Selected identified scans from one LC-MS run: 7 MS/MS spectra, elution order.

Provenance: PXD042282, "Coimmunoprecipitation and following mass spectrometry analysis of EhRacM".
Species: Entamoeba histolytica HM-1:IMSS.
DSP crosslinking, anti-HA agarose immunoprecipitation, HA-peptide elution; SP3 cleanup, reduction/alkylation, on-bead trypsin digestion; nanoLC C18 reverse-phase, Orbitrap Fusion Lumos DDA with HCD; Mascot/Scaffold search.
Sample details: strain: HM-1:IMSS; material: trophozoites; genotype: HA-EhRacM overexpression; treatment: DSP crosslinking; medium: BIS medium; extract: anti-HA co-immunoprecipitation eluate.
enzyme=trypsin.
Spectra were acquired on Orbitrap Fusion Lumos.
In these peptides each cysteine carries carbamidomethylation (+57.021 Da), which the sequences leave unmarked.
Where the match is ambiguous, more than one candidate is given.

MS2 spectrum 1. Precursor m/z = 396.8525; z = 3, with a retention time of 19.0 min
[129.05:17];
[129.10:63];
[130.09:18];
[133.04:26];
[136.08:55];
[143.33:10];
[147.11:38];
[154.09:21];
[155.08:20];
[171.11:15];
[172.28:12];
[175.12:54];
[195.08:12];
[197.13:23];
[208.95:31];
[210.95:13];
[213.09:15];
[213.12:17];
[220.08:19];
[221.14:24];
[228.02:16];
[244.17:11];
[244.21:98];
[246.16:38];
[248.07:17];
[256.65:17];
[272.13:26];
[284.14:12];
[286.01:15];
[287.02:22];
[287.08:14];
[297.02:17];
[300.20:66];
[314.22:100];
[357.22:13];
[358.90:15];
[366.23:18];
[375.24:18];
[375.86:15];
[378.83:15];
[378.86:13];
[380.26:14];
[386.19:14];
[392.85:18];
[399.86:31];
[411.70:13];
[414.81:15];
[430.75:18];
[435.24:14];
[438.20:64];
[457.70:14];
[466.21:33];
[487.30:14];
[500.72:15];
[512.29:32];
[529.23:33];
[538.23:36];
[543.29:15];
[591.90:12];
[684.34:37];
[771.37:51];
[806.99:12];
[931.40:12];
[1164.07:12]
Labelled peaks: y1 +R (175.12) | y3 +TV (375.24) | y4 +H (512.29) | y4++ (256.65) | y6 +GD (684.34) | y7 +S (771.37) | y7++ (386.19) | y8 +C (931.40) | y8++ (466.21) | y10++ +GS (538.23) | b2 +LG (171.11) | y3-H2O (357.22) | y8-NH3++ (457.70) | y9-H2O++ (500.72) | y10-H2O++ (529.23) | Imm-C(cam) (133.04)
Peptide call: LGSCSGDHTVR
Estimated confidence: 0.99
Alternative assignments: none
Monoisotopic mass: 1187.5353 Da | Error: +0.3 ppm | Backbone bonds with an ion: 8 of 10

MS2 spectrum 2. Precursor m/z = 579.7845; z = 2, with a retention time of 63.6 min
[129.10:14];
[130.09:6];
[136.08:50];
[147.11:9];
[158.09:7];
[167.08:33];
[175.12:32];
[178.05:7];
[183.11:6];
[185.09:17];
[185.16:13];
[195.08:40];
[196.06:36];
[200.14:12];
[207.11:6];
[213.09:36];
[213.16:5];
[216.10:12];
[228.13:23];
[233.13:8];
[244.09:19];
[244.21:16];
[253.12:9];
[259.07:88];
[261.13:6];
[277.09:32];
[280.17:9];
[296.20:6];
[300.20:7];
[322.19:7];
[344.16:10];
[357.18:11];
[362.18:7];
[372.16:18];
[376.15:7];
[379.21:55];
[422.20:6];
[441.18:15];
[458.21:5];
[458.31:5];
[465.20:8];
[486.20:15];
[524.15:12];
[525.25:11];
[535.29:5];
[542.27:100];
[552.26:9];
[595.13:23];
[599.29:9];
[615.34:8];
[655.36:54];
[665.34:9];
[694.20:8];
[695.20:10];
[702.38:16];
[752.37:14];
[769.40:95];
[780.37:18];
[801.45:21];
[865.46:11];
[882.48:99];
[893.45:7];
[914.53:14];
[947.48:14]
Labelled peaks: y1 +R (175.12) | y2 +F (322.19) | y3 +G (379.21) | y4 +Y (542.27) | y5 +I (655.36) | y6 +N (769.40) | y7 +L (882.48) | b2 +EM[Oxidation] (277.09) | y1-NH3 (158.09) | y3-NH3 (362.18) | y4-NH3 (525.25) | y6-NH3 (752.37) | y7-NH3 (865.46) | b2-CH4SO (213.09) | b2-H2O (259.07) | b3-H2O (372.16) | b4-H2O (486.20) | b5-H2O (599.29) | int LN-CO (200.14) | int LN (228.13) | int M[Oxidation]L-CO (233.13) | int M[Oxidation]L (261.13) | Imm-Y (136.08)
Peptide call: EM[Oxidation]LNIYGFR
Estimated confidence: 0.99
Alternative assignments: none
Monoisotopic mass: 1157.5539 Da | Error: +0.4 ppm | Backbone bonds with an ion: 7 of 8

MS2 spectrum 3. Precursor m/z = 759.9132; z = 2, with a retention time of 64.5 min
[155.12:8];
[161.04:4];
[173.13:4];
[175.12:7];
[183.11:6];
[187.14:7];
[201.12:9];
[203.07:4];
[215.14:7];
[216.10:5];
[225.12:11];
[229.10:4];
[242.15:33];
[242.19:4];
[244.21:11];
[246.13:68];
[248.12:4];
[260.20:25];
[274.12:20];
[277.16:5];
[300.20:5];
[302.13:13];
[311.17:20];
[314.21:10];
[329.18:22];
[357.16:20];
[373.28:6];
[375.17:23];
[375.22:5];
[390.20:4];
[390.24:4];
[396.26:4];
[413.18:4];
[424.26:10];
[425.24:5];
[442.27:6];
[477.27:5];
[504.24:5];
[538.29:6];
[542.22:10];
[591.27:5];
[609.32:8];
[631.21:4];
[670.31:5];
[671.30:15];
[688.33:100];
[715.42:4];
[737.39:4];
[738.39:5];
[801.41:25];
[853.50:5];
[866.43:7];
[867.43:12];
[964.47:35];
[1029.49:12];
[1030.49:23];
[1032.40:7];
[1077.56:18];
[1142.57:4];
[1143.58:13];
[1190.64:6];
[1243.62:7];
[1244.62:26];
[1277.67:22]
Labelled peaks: y3 +NEK (390.20) | y4 +N (504.24) | y5 +S (591.27) | y6 +P (688.33) | y7 +L (801.41) | y8 +Y (964.47) | y9 +L (1077.56) | y10 +L (1190.64) | y11 +S (1277.67) | b2 +IQ (242.15) | b3 +S (329.18) | b4 +L (442.27) | y6-H2O (670.31) | y6-NH3 (671.30) | b2-NH3 (225.12) | b3-H2O (311.17) | b4-H2O (424.26) | b4-NH3 (425.24) | int SL-CO (173.13) | int SL-H2O (183.11) | int SL (201.12) | int QS (216.10) | int LY (277.16) | int SLL (314.21) | int LLY (390.24) | int PSNN (413.18) | int SLLY (477.27) | int PSNNE (542.22)
Peptide call: IQSLLYLPSNNEK
Estimated confidence: 0.99
Alternative assignments: none
Monoisotopic mass: 1517.8090 Da | Error: +1.9 ppm | Backbone bonds with an ion: 9 of 12

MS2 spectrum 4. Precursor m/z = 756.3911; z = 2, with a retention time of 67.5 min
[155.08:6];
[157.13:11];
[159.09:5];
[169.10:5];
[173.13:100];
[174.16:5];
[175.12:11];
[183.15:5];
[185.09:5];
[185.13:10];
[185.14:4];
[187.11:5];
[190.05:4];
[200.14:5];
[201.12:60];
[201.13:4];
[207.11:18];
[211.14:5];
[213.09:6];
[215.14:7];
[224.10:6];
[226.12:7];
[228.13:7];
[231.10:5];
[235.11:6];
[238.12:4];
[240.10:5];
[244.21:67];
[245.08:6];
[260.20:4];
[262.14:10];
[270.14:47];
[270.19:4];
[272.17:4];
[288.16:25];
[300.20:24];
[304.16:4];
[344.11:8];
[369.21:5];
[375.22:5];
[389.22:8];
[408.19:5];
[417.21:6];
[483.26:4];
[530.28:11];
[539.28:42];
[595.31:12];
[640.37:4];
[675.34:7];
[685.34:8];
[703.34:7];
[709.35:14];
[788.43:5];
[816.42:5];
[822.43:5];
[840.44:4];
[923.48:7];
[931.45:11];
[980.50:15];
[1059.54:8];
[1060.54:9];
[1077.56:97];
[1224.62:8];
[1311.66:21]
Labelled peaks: y2 +DK (262.14) | y3 +I (375.22) | y5 +GY (595.31) | y6 +N (709.35) | y7 +I (822.43) | y8 +T (923.48) | y9 +G (980.50) | y10 +P (1077.56) | y10++ (539.28) | y11 +F (1224.62) | y12 +S (1311.66) | b2 +TV (201.12) | b3 +S (288.16) | y10-H2O (1059.54) | y10-NH3 (1060.54) | y10-H2O++ (530.28) | b3-H2O (270.14) | b4-H2O (417.21) | a2 (173.13) | int PG (155.08) | int VS-H2O (169.10) | int VS (187.11) | int IN-CO (200.14) | int SF-CO (207.11) | int TI (215.14) | int IN (228.13) | int SF (235.11) | int PGTI (369.21) | int PGTIN (483.26)
Peptide call: TVSFPGTINGYIDK
Estimated confidence: 0.99
Alternative assignments: none
Monoisotopic mass: 1510.7668 Da | Error: +0.6 ppm | Backbone bonds with an ion: 10 of 13

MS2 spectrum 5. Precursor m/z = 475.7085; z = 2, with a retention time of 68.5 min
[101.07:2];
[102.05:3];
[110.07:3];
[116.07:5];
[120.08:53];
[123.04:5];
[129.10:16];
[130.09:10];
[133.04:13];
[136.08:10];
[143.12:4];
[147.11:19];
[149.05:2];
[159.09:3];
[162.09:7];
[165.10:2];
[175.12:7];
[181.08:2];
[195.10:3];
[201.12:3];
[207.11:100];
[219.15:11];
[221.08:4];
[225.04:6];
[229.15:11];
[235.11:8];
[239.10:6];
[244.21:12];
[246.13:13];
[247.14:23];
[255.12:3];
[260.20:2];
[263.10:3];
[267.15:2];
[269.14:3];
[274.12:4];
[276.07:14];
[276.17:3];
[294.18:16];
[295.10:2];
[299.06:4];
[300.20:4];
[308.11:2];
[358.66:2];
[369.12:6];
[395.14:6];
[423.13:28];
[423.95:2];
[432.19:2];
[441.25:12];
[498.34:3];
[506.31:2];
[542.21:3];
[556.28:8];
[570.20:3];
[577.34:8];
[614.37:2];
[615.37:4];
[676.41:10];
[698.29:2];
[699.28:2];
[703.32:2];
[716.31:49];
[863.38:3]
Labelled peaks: y1 +K (147.11) | y2 +F (294.18) | y3 +F (441.25) | y4 +D (556.28) | y5 +C (716.31) | y5++ (358.66) | y6 +F (863.38) | y6++ (432.19) | b2 +SF (235.11) | b3 +C (395.14) | y1-H2O (129.10) | y1-NH3 (130.09) | y2-H2O (276.17) | y5-H2O (698.29) | y5-NH3 (699.28) | a2 (207.11) | int DF (263.10) | int CD (276.07) | int FC (308.11) | int FCD (423.13) | int FCDF (570.20) | Imm-F (120.08) | Imm-C(cam) (133.04)
Peptide call: SFCDFFK
Estimated confidence: 0.99
Alternative assignments: none
Monoisotopic mass: 949.4004 Da | Error: +2.2 ppm | Backbone bonds with an ion: 6 of 6

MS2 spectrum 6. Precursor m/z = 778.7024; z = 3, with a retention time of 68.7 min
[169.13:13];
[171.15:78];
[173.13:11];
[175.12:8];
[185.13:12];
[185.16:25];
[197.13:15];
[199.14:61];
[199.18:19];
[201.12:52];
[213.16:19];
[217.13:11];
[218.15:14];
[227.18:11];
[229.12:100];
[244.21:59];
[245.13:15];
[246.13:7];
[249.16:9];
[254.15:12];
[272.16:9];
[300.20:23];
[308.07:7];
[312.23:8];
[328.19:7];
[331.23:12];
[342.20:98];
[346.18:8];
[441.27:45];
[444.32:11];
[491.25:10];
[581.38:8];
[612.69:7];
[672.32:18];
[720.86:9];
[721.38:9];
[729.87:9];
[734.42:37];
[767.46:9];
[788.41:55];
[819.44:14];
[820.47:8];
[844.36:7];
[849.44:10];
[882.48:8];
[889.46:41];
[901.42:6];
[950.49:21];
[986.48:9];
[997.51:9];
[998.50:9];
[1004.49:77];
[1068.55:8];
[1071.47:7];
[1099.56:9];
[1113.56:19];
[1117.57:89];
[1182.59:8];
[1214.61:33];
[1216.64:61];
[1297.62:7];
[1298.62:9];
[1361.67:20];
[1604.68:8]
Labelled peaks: y2 +AK (218.15) | y3 +L (331.23) | y4 +L (444.32) | y5 +H (581.38) | y6 +W (767.46) | y7 +D (882.48) | y8 +D (997.51) | y9 +A (1068.55) | y10 +N (1182.59) | y11 +D (1297.62) | y13 +CM[Oxidation] (1604.68) | b2 +VV (199.14) | b3 +I (312.23) | y2-NH3 (201.12) | a2 (171.15) | int IAS-H2O (254.15) | int IAS (272.16) | y11 isotope (1298.62)
Peptide call: VVIASIM[Oxidation]CM[Oxidation]DNADDWHLLAK
Estimated confidence: 0.99
Alternative assignments: none
Monoisotopic mass: 2333.0854 Da | Error: -0.0 ppm | Backbone bonds with an ion: 13 of 19
Further peaks fit a co-eluting peptide: DLIVIDTPSLQESK, charge 2, m/z 779.42; its peaks: b2 (229.12) | b3 (342.20) | b4 (441.27) | y4 (491.25) | y7 (788.41) | y8 (889.46) | y9 (1004.49) | y10 (1117.57) | y11 (1216.64)

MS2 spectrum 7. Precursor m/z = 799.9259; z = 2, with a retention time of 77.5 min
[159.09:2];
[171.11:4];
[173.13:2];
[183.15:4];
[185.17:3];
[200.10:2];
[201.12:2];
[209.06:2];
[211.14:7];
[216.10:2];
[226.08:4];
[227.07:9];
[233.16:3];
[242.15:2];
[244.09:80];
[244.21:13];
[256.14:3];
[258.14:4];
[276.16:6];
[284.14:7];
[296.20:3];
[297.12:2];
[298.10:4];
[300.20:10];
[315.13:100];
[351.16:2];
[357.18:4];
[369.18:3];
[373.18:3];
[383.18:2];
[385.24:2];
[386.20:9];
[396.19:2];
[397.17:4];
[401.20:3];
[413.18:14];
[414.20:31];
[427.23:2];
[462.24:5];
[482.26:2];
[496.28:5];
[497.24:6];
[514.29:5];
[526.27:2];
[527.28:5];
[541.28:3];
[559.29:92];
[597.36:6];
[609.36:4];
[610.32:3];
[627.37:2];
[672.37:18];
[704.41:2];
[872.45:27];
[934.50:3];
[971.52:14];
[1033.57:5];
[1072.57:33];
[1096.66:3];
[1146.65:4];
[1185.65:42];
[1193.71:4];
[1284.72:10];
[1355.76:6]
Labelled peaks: y2 +EK (276.16) | y3 +W (462.24) | y4 +P (559.29) | y5 +L (672.37) | y7 +AE (872.45) | y8 +V (971.52) | y9 +T (1072.57) | y10 +I (1185.65) | y11 +V (1284.72) | y12 +A (1355.76) | b2 +DQ (244.09) | b3 +A (315.13) | b4 +V (414.20) | b5 +I (527.28) | y2-H2O (258.14) | y4-H2O (541.28) | b2-H2O (226.08) | b2-NH3 (227.07) | b3-H2O (297.12) | b3-NH3 (298.10) | b4-H2O (396.19) | b4-NH3 (397.17) | b6-H2O (610.32) | a2 (216.10) | a4 (386.20) | int AV (171.11) | int TV-CO (173.13) | int LP-CO (183.15) | int QA (200.10) | int TV (201.12) | int LP (211.14) | int PW-CO (256.14) | int PW (284.14) | int AVIT (385.24) | int TVAE (401.20) | int PWE (413.18) | int ELPW (526.27) | Imm-W (159.09)
Peptide call: DQAVITVAELPWEK
Estimated confidence: 0.99
Alternative assignments: none
Monoisotopic mass: 1597.8352 Da | Error: +1.3 ppm | Backbone bonds with an ion: 10 of 13